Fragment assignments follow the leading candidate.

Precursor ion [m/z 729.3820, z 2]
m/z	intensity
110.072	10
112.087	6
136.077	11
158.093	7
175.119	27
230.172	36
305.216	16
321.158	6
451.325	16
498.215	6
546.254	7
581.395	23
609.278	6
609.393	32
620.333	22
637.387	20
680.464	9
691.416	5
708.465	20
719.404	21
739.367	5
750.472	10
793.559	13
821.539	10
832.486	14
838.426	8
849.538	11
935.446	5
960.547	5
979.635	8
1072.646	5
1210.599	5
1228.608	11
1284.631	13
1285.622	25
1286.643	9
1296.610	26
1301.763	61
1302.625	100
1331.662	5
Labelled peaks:
175.119 → y1
498.215 → y3
838.426 → y6
620.333 → b4
719.404 → b5
832.486 → b6
960.547 → b7
158.093 → y1-17
321.158 → y2-17
935.446 → y7-17
112.087 → imm R-17
136.077 → imm Y
305.216 → intact tag
Interpretation: (tmtpro)-GGSNVIQC(cam)YR [99%]
PTMs: a TMTpro tag on the N-terminus and carbamidomethylation on C8
Formula: C55[13C]7H101N17[15N]2O19S
Theoretical neutral mass: 1456.7417 Da
Share of listed intensity explained: 23%
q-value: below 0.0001
Protein match: Actin-binding LIM protein 3 (Ablim3, Q69ZX8)
Location: 16-25
Organism: Mus musculus
Order taken from the database: G1-N4, C8-Y9

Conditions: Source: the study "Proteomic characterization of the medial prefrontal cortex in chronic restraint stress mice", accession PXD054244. Source species: Mus musculus. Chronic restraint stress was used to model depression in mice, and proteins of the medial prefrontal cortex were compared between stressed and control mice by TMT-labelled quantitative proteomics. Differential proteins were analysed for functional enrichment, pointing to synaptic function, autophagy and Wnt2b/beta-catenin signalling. Sample details: material: medial prefrontal cortex. Enzyme: trypsin. MS/MS acquired on Orbitrap Fusion Lumos.